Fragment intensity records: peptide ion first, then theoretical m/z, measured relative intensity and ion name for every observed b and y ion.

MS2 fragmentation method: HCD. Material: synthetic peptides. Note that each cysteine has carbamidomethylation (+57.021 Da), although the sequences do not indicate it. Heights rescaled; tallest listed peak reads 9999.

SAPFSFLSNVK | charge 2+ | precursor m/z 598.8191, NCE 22
147.113|47 [y1]
159.076|257 [b2]
246.181|19 [y2]
256.129|82 [b3]
360.224|54 [y3]
403.198|51 [b4]
447.256|156 [y4]
471.258|8 [y8^2+]
490.230|51 [b5]
519.785|9999 [y9^2+]
555.303|98 [y10^2+]
560.340|128 [y5]
637.298|24 [b6]
707.409|165 [y6]
750.382|27 [b7]
794.441|421 [y7]
837.414|10 [b8]
941.509|172 [y8]
951.457|5 [b9]
1038.562|371 [y9]
1050.526|13 [b10]

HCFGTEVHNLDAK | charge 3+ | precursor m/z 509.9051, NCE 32
147.113|3134 [y1]
218.150|9999 [y2]
251.597|68 [b4^2+]
298.097|4890 [b2]
302.121|88 [b5^2+]
333.177|745 [y3]
349.185|1821 [y6^2+]
366.642|39 [b6^2+]
398.719|816 [y7^2+]
416.176|54 [b7^2+]
445.165|590 [b3]
446.261|664 [y4]
484.706|2201 [b8^2+]
502.187|451 [b4]
513.764|187 [y9^2+]
541.727|2780 [b9^2+]
560.304|2365 [y5]
598.269|758 [b10^2+]
603.234|624 [b5]
615.809|633 [y11^2+]
655.783|4411 [b11^2+]
691.301|343 [b12^2+]
695.825|512 [y12^2+]
697.363|2231 [y6]
732.277|2322 [b6]
796.431|497 [y7]
831.345|2258 [b7]
925.474|255 [y8]
968.404|197 [b8]
1026.521|145 [y9]
1083.543|533 [y10]
1230.611|60 [y11]

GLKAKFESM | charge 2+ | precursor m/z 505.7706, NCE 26
150.058|8012 [y1]
171.113|1205 [b2]
237.090|4409 [y2]
299.208|460 [b3]
370.245|1598 [b4]
387.729|1191 [b7^2+]
420.718|9999 [y7^2+]
431.245|2531 [b8^2+]
498.340|715 [b5]
513.201|925 [y4]
641.296|1940 [y5]
645.408|543 [b6]
712.333|8378 [y6]
774.451|3786 [b7]
840.428|5663 [y7]
861.483|3637 [b8]

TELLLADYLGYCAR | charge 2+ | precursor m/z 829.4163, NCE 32
175.119|575 [y1]
231.098|8207 [b2]
246.156|410 [y2]
344.182|8642 [b3]
406.187|992 [y3]
457.266|2688 [b4]
569.250|995 [y4]
570.350|454 [b5]
601.287|22 [y10^2+]
626.271|4545 [y5]
641.387|179 [b6]
739.356|2549 [y6]
756.414|162 [b7]
902.419|4724 [y7]
919.477|156 [b8]
1017.446|5468 [y8]
1088.483|9999 [y9]
1201.567|6655 [y10]
1314.651|2202 [y11]
1427.735|782 [y12]

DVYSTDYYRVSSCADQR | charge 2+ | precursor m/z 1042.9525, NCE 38
175.119|1094 [y1]
215.103|852 [b2]
303.178|9999 [y2]
378.166|494 [b3]
418.204|197 [y3]
465.198|173 [b4]
489.242|161 [y4]
539.757|53 [y9^2+]
621.288|64 [y10^2+]
681.273|74 [b6]
702.820|1957 [y11^2+]
736.304|306 [y6]
760.333|71 [y12^2+]
823.336|834 [y7]
844.336|52 [b7]
922.405|785 [y8]
935.905|188 [y15^2+]
985.439|1025 [y16^2+]
1163.500|159 [b9]
1262.569|65 [b10]
1667.701|73 [b14]
1782.728|407 [b15]

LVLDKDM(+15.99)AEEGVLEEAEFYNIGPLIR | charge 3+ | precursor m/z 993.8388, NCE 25
175.119|1492 [y1]
213.160|834 [b2]
288.203|498 [y2]
326.244|259 [b3]
401.287|77 [y3]
441.271|210 [b4]
473.279|54 [y8^2+]
498.340|7992 [y4]
516.258|67 [b9^2+]
546.814|97 [y9^2+]
555.361|9999 [y5]
569.366|156 [b5]
580.779|131 [b10^2+]
609.290|1671 [b11^2+]
611.335|67 [y10^2+]
646.854|68 [y11^2+]
658.824|1421 [b12^2+]
668.445|2123 [y6]
684.393|152 [b6]
711.375|59 [y12^2+]
715.366|721 [b13^2+]
775.896|47 [y13^2+]
779.887|1014 [b14^2+]
782.488|3520 [y7]
831.428|361 [b7]
832.438|319 [y14^2+]
844.408|1207 [b15^2+]
879.927|1172 [b16^2+]
902.465|503 [b8]
944.448|1742 [b17^2+]
945.552|4060 [y8]
1017.982|890 [b18^2+]
1031.508|696 [b9]
1039.526|52 [y18^2+]
1092.620|3308 [y9]
1099.514|272 [b19^2+]
1156.536|558 [b20^2+]
1160.550|681 [b10]
1213.078|1517 [b21^2+]
1217.572|765 [b11]
1221.663|2320 [y10]
1241.588|465 [b22^2+]
1292.700|1529 [y11]
1316.640|1822 [b12]
1346.657|125 [b24^2+]
1384.178|184 [y24^2+]
1403.199|85 [b25^2+]
1421.742|875 [y12]
1429.724|828 [b13]
1550.785|677 [y13]
1558.767|398 [b14]
1663.869|324 [y14]
1687.809|188 [b15]
1758.847|129 [b16]
1887.889|145 [b17]